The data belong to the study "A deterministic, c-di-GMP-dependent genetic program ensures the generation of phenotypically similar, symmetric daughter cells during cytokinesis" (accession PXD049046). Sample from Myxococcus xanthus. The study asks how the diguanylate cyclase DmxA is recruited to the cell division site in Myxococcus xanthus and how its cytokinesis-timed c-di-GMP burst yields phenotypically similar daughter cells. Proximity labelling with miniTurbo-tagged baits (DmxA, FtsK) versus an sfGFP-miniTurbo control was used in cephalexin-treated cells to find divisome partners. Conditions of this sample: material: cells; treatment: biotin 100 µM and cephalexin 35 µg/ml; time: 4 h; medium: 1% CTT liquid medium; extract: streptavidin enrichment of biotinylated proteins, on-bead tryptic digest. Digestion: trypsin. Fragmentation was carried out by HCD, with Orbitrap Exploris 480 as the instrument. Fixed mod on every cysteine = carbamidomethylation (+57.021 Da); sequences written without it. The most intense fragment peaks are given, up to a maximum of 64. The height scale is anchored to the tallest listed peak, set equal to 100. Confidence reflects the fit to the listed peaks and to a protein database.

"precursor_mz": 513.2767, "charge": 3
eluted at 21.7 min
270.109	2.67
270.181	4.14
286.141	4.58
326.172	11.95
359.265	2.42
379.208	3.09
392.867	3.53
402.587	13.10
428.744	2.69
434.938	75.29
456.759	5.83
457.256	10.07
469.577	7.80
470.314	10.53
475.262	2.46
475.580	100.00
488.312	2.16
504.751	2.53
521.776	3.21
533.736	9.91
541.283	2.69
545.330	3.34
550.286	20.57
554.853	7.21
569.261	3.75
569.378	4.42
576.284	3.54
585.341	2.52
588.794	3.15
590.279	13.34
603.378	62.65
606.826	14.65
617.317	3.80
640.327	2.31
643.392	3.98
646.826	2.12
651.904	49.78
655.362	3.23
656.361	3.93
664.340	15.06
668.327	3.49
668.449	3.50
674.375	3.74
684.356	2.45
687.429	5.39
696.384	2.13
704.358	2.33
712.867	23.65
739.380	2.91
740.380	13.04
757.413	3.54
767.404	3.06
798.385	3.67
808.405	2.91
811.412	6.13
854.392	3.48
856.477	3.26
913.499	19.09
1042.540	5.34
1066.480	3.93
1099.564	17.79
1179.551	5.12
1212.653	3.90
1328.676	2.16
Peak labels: none
Suggested sequence: unknown
Precursor neutral mass: 1536.808 Da